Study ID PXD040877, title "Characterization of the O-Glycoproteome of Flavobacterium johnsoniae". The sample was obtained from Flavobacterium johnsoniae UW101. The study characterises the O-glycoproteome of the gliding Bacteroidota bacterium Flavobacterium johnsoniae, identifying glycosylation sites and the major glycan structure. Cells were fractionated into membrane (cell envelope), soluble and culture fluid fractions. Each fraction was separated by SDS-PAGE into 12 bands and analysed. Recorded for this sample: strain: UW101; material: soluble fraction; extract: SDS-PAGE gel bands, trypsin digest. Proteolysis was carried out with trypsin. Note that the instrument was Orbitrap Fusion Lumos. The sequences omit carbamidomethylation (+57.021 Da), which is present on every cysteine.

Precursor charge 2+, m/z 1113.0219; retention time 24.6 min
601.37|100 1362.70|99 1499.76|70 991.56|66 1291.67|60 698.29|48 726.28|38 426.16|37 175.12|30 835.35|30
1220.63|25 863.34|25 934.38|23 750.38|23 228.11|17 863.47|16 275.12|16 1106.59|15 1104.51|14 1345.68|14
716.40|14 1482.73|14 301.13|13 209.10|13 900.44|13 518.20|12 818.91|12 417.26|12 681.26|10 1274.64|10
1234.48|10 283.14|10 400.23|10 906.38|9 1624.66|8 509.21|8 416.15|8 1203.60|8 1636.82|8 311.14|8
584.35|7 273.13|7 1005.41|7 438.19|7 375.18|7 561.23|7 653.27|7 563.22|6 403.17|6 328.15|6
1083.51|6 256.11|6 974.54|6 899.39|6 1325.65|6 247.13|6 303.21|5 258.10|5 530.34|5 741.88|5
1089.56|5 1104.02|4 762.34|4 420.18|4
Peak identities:
175.12,y1
303.21,y2
417.26,y3
530.34,y4
601.37,y5
716.40,y6
863.47,y7
991.56,y8
1106.59,y9
1220.63,y10
1291.67,y11
1362.70,y12
1499.76,y13
750.38,y13++
1636.82,y14
818.91,y14++
900.44,y15++
311.14,b2
426.16,b3
726.28,b5
863.34,b6
934.38,b7
1005.41,b8
1234.48,b10
1624.66,b13
400.23,y3-NH3
584.35,y5-NH3
974.54,y8-NH3
1089.56,y9-NH3
1203.60,y10-NH3
1274.64,y11-NH3
1345.68,y12-NH3
1482.73,y13-NH3
741.88,y13-NH3++
283.14,a2
698.29,a5
835.35,a6
906.38,a7
1104.02,parent-H2O++
1104.51,parent-NH3++
209.10,int(HA)
247.13,int(HH-CO)
273.13,int(YH-CO)
275.12,int(HH)
301.13,int(YH)
416.15,int(DYH)
438.19,int(YHH)
563.22,int(FDYH)
What it could be:
1. YFDYHHAANDKFDAINKR: 99%
Modified residues: none; Error: -7.1 ppm; Matched intensity: 90%; Cleavages seen: 16 of 17; Protein: Carboxypeptidase Q (Fjoh_3518, A5FE42); Species: Flavobacterium johnsoniae; Residues the ladder does not order: Y1-F2